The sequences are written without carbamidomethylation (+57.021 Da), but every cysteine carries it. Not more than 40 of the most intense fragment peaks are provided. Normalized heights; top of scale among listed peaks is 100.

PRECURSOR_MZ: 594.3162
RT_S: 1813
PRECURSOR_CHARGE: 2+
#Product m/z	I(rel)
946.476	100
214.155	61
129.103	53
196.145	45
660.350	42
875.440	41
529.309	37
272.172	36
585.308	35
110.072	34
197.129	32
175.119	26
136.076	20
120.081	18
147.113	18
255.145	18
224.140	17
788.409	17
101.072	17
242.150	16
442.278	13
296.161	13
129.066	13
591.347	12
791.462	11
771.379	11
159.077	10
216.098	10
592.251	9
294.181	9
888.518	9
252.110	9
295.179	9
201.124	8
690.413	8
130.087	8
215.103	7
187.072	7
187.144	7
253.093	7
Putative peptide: QIASQMSGIPR (confident, 99%)
Modifications: none | Chemical formula: C49H86N16O16S | Error: +4.2 ppm | Intensity explained: 60% | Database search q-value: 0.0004 | Protein: Beta-lactamase-like 1 (LOC116296668, A0A6P8HVZ4) | Order taken from the database: Q1-I2, G8-I9
Marked peaks: 101.072 is a1 | 159.077 is internal AS | 175.119 is y1 | 214.155 is a2 | 216.098 is internal SQ | 224.140 is b2-H2O | 242.150 is b2 | 255.145 is y2-NH3 | 272.172 is y2 | 295.179 is b3-H2O | 296.161 is b3-NH3 | 442.278 is y4 | 529.309 is y5 | 585.308 is p-H2O^2 | 660.350 is y6 | 771.379 is y7-NH3 | 788.409 is y7 | 875.440 is y8 | 946.476 is y9

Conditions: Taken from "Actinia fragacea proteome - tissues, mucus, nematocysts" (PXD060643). Taxon: Actinia fragacea. The protein sample was treated with trypsin for digestion. The spectra come from Q Exactive HF, and fragmentation was by HCD.